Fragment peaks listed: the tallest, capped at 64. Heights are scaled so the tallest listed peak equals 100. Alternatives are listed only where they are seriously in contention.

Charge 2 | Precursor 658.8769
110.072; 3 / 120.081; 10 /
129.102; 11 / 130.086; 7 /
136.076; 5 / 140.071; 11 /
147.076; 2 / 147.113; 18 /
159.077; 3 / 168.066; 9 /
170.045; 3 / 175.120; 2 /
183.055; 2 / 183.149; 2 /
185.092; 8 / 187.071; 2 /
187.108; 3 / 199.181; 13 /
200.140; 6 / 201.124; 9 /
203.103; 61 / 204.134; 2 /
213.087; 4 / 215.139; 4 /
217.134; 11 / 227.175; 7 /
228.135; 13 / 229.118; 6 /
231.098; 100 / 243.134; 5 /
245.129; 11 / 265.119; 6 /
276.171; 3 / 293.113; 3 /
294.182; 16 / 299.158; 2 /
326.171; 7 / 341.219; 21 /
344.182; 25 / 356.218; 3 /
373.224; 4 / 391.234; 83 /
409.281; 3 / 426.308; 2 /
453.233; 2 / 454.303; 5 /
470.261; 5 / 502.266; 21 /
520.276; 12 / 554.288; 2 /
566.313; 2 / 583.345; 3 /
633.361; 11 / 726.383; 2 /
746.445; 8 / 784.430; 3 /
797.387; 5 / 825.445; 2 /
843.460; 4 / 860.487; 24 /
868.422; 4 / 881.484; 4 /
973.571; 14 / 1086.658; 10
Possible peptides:
1. TELLNLLEPFK: 0.99
Precursor error: +0.4 ppm; Matched intensity: 83%; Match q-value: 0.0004; Measured neutral mass: 1315.739 Da; Residues whose order the peaks leave open: T1-E2
Interpreted peaks:
y1	147.113
y2	294.182
y3	391.234
y4	520.276
y5	633.361
y6	746.445
y7	860.487
y8	973.571
y9	1086.658
b2	231.098
b3	344.182
y1-H2O	129.102
y1-NH3	130.086
y2-H2O	276.171
y3-H2O	373.224
y4-H2O	502.266
y7-NH3	843.460
b2-H2O	213.087
b3-H2O	326.171
b5-NH3	554.288
a2	203.103
internal-LL-CO	199.181
internal-LN-CO	200.140
internal-EL-CO	215.139
internal-PF-CO	217.134
internal-LL	227.175
internal-LN	228.135
internal-EL	243.134
internal-PF	245.129
internal-LLN	341.219
internal-ELL	356.218
internal-LLNL	454.303
internal-ELLN	470.261
F immonium	120.081

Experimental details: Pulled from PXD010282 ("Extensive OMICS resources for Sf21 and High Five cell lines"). Species in the dataset: Spodoptera frugiperda and Trichoplusia ni. Cleavage enzyme: trypsin. Charge deconvolution was applied to those fragments whose charge was readable.